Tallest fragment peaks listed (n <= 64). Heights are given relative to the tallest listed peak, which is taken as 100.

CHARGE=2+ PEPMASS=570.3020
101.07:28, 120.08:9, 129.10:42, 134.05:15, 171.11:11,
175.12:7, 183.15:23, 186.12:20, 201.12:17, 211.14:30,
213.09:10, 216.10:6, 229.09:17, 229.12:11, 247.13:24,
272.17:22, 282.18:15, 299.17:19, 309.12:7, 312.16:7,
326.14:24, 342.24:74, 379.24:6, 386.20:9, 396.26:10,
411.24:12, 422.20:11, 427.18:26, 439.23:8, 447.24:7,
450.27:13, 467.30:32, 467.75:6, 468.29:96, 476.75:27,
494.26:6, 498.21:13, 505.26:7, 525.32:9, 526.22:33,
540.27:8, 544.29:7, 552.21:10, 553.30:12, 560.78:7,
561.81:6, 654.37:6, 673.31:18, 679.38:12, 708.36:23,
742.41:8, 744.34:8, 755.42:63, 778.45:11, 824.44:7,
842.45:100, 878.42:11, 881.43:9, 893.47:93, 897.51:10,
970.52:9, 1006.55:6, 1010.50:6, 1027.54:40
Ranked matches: {"GKPLAPDVDLD": "very high"}
Elemental formula: C50H82N12O18
Theoretical neutral mass: 1138.5870 Da
Share of listed intensity explained: 27%
Cleavages seen: 7 of 10
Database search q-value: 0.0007
Cleavage: one end was not made by the enzyme
Annotated peaks: b9 (893.47); b5 (467.30); internal PDVD (427.18); y2 (247.13); b2 (186.12); y6 (673.31); internal PLA (282.18); y1 (134.05); b5-NH3 (450.27); b7 (679.38); b8 (778.45); y2-H2O (229.12); b4 (396.26); internal PDVDL (540.27); y7 (744.34); b9(2+) (447.24); internal PDV (312.16); internal PLAPD (494.26); b4-NH3 (379.24); b10 (1006.55)

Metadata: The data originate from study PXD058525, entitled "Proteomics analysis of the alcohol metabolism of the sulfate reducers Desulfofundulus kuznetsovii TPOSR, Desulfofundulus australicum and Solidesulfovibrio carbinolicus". Sample conditions: organism: Desulfofundulus kuznetsovii; strain: TPOSR; material: cells; genotype: wild type; treatment: electron donor: butanol; dose: 5 mM; medium: sulfate basal medium with cobalt and vitamin B12; time: mid-exponential phase; setting: 55 °C. Protein cleavage by trypsin. Precursors were fragmented using HCD; instrument: Orbitrap Exploris 480.